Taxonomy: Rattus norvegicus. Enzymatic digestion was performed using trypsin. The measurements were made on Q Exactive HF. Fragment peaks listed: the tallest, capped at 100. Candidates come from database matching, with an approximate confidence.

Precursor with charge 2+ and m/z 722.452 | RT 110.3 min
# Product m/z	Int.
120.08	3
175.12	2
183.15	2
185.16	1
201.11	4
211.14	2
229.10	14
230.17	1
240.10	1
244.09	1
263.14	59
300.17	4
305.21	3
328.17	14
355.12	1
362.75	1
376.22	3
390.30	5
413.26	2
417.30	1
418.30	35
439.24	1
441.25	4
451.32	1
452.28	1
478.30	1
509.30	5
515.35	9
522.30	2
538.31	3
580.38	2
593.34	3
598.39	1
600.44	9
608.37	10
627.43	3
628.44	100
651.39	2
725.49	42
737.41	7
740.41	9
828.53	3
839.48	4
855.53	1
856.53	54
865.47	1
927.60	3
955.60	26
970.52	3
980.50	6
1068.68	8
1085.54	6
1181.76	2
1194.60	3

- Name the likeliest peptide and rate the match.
  (tmtpro)-LPIPMVILPF, 0.99

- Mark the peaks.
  {"120.08": "imm F", "183.15": "internal-PI-CO", "201.11": "internal-PM-CO", "211.14": "internal-PI", "229.10": "internal-PM", "263.14": "y2", "305.21": "cleaved tag", "328.17": "internal-PMV", "376.22": "y3", "390.30": "a1", "418.30": "b1", "439.24": "internal-PIPM", "441.25": "internal-IPMV", "515.35": "b2", "538.31": "internal-PIPMV", "600.44": "a3", "628.44": "b3", "651.39": "internal-PIPMVI", "725.49": "b4", "828.53": "a5", "856.53": "b5", "927.60": "a6", "955.60": "b6", "1068.68": "b7", "1181.76": "b8"}

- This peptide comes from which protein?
  Tyrosine-protein kinase receptor TYRO3 (Tyro3, P55146), residues 586 to 595.

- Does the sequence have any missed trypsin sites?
  None were missed.

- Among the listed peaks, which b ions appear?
  b1, b2, b3, b4, b5, b6, b7 and b8.